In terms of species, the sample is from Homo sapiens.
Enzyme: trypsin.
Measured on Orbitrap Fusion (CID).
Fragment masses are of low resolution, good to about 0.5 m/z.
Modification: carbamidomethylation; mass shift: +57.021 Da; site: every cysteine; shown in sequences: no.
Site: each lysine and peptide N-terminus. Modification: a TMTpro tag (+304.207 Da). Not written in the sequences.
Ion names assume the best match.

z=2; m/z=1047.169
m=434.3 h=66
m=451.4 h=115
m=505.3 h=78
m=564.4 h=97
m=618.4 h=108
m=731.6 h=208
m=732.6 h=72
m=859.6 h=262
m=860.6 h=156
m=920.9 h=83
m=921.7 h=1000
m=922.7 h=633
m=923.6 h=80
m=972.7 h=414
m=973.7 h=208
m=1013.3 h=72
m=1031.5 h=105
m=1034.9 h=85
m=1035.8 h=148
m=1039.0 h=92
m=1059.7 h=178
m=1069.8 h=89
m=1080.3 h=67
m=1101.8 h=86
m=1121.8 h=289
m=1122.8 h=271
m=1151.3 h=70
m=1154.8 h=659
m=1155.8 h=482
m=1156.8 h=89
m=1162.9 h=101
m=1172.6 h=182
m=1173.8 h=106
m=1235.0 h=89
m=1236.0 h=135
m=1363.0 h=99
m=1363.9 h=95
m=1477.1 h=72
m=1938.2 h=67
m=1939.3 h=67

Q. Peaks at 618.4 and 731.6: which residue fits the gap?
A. That is a gap of 113.2, so it matches leucine or isoleucine (L/I) (residue mass 113.1).

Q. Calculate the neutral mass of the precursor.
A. 2092.323 Da = 2 × (m/z − 1.00728).

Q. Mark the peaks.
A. 451.4 y1+ +K, 564.4 y2+ +L, 921.7 y5+ +PFL, 1034.9 y6+ +I, 1121.8 y7+ +S, 1235.0 y8+ +I, 1363.0 y9+ +Q, 434.3 b1+ +E, 505.3 b2+ +A, 618.4 b3+ +L, 731.6 b4+ +L, 859.6 b5+ +Q, 972.7 b6+ +I, 1059.7 b7+ +S, 1154.8 b8-H2O+, 732.6 b4+ iso1, 860.6 b5+ iso1, 922.7 y5+ iso1, 973.7 b6+ iso1, 1155.8 b8-H2O+ iso1, 1363.9 y9+ iso1

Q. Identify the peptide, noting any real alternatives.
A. EALLQISIPFLLK (confidence 0.99)